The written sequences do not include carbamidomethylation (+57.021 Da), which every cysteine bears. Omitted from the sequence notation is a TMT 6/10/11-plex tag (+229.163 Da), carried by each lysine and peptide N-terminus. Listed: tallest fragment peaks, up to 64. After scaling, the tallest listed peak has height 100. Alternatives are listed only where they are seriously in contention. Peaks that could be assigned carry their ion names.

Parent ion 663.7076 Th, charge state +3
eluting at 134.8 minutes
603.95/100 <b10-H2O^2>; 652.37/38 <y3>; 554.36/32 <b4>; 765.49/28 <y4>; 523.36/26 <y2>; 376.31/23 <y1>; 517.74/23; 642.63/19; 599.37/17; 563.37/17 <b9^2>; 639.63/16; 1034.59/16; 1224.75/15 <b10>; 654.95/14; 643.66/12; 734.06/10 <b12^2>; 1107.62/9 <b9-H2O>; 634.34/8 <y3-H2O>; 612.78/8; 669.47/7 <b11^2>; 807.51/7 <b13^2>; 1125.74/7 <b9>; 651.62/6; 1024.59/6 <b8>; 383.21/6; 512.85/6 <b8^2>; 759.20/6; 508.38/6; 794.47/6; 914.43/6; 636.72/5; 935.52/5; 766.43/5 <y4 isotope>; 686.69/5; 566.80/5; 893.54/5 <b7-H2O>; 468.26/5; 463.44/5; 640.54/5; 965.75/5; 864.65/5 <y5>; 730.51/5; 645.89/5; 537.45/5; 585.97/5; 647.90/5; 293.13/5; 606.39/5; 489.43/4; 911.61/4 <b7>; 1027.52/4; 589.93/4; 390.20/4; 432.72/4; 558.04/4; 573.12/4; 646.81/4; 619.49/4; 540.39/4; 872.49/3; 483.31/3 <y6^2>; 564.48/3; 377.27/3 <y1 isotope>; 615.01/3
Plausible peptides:
1. LGGPNQDLTVLEM(+15.99)K (confidence 99%)
Theoretical neutral mass: 1988.1018 Da
Error: -0.4 ppm
Matched intensity: 56%
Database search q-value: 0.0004
Protein match: Protein OS-9 (OS9, Q13438)
Taxon: Homo sapiens
Stretches of unproven order: L1-P4, N5-D7

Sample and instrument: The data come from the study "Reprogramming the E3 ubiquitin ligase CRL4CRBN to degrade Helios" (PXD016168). Sampled organism(s): Homo sapiens. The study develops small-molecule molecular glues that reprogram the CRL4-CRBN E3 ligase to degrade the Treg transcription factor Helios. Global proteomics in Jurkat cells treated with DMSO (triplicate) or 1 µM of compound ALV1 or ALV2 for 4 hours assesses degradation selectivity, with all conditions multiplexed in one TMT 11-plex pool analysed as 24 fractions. The sample: run type: fraction series; strain: Jurkat; material: cells; health: T-cell acute lymphoblastic leukemia cell line; time: 4 hours; tmt channels: vehicle (DMSO) x3, ALV1 1 µM, ALV2 1 µM; fraction: 15. Protein cleavage by trypsin. Which instrument and fragmentation? Orbitrap Fusion Lumos and CID. MS2 resolution: low (0.5 m/z tolerance).